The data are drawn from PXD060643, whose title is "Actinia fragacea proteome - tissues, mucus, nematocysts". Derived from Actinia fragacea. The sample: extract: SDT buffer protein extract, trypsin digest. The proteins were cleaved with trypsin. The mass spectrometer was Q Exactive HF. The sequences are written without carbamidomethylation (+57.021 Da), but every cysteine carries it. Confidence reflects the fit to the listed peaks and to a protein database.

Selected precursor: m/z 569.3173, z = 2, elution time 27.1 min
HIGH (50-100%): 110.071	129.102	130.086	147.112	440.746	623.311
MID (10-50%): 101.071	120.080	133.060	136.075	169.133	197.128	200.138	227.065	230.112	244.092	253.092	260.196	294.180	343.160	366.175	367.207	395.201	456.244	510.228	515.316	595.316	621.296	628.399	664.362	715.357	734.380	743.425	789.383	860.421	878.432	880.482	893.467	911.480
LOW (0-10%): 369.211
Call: SGIHDLPSAIK
Est. probability: 0.99
Calculated mass: 1136.6190 Da | Mass error: +0.9 ppm | Share of listed intensity explained: 70% | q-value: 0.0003 | Order taken from the database: S1-I3, P7-A9
Peak labels: y1 at 147.112, y2 at 260.196, y5 at 515.316, y6 at 628.399, y7 at 743.425, y8 at 880.482, y8++ at 440.746, b4 at 395.201, b5 at 510.228, b6 at 623.311, b9 at 878.432, y1-H2O at 129.102, y1-NH3 at 130.086, b8-H2O at 789.383, b9-H2O at 860.421, a4 at 367.207, a6 at 595.316, int(HD) at 253.092, int(IHD) at 366.175, int(LPSA) at 369.211, immonium H at 110.071